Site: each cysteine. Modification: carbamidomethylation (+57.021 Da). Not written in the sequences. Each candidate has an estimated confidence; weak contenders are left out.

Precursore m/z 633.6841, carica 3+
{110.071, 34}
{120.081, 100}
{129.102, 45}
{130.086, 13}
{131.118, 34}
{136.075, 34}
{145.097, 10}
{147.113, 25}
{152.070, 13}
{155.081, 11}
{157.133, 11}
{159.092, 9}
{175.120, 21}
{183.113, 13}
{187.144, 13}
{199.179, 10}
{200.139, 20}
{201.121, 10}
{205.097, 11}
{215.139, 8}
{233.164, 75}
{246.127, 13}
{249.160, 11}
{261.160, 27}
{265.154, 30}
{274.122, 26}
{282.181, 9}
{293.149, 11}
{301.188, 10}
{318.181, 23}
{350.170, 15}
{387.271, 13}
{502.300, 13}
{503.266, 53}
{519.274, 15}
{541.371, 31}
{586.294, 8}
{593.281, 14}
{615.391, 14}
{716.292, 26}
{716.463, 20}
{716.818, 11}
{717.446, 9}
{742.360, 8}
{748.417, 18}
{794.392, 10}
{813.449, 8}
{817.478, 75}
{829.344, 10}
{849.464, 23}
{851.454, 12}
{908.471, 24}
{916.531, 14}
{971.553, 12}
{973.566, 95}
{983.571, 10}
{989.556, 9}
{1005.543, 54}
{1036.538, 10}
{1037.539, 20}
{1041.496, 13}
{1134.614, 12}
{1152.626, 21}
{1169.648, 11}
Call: LCIQSKWEEAIPLALK (confidence 0.90)
PTMs: only the fixed ones
Calculated monoisotopic mass: 1898.0336 Da
From protein: Leukotriene A-4 hydrolase (Lta4h, P24527)
Residues: 542-557
Organism: Mus musculus
Observed mass: 1898.030 Da
Residues the ladder does not order: L1-C2, I3-K6, E8-I11, P12-L15
Explained peaks: 147.113 y1, 541.371 y5, 983.571 y9, 1169.648 y10, 274.122 b2, 129.102 y1-H2O, 130.086 y1-NH3, 1152.626 y10-NH3, 748.417 y13-NH3²⁺, 246.127 a2, 159.092 imm(W)

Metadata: Species in the dataset: Homo sapiens and Mus musculus. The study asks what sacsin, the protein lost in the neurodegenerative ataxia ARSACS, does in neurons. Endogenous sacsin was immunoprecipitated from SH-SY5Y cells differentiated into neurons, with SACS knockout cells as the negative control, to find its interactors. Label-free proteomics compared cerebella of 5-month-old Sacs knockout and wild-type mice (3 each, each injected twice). The sample: strain: C57BL/6; material: cerebellum; genotype: wild type; extract: whole tissue lysate (8 M urea); method: Orbitrap Exploris 480. Proteins were cut into peptides with trypsin. Fragmentation was carried out by HCD.